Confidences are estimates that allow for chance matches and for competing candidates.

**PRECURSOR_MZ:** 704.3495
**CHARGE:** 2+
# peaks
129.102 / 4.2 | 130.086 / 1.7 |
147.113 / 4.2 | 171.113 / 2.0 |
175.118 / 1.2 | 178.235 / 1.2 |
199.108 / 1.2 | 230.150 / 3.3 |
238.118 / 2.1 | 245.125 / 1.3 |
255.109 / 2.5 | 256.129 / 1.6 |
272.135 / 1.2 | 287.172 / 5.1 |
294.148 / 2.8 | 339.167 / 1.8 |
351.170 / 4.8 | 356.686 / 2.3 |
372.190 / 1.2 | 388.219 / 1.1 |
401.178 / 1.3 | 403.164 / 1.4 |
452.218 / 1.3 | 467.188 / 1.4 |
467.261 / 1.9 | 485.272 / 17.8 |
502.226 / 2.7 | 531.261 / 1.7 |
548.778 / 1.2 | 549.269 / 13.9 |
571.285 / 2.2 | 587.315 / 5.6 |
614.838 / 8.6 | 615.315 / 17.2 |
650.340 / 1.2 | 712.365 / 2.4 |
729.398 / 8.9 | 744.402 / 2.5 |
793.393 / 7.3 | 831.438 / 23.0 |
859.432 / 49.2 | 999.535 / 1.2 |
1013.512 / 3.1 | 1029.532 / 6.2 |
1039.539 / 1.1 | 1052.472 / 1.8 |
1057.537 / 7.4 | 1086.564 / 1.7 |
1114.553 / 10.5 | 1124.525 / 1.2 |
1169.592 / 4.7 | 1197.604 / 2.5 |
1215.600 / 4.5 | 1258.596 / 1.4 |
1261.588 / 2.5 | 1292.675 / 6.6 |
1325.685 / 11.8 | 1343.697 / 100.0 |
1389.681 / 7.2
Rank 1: DRETLPFPTGM[Oxidation]K
P(correct): 0.99
Could also be: none
Modifications: oxidation on M11
Calculated monoisotopic mass: 1406.6864 Da
Explained intensity: 57%
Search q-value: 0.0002
Organism: Trichoplusia ni
Neutral mass: 1406.684 Da
Order taken from the database: none
Peak identities:
859.432 b(7)+
831.438 a(7)+
485.272 y(5)-CH4SO+
615.315 b(5)+
549.269 y(5)+
1114.553 b(10)+
729.398 y(7)-CH4SO+
1057.537 b(9)+
793.393 y(7)+
1292.675 y(11)+
1029.532 a(9)+
587.315 a(5)+
287.172 y(3)-CH4SO+
351.170 y(3)+
147.113 y(1)+
129.102 y(1)-H2O+
230.150 y(2)-CH4SO+
294.148 y(2)+
502.226 b(4)+
255.109 b(2)-NH3+
1261.588 b(11)+
712.365 b(6)+
356.686 b(6)++
238.118 int(PTG-H2O)
531.261 y(5)-H2O+
130.086 y(1)-NH3+
1086.564 a(10)+
256.129 int(PTG)
403.164 int(PTGM[Oxidation])
401.178 b(3)+
452.218 y(4)+
548.778 b(10)-H2O++
272.135 b(2)+
388.219 y(4)-CH4SO+

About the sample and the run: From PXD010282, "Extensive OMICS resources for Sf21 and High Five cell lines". Species listed for the study: Spodoptera frugiperda and Trichoplusia ni. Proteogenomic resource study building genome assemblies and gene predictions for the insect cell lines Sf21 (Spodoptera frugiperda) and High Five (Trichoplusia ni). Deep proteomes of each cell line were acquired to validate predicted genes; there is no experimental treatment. Sample details: strain: High Five; material: cells; extract: tryptic peptides, high pH reversed-phase prefractionated; method: MaxQuant Andromeda peak list, HCD FTMS. The digesting enzyme was trypsin. Fragment m/z values are singly charged equivalents where a charge could be assigned, and as recorded otherwise.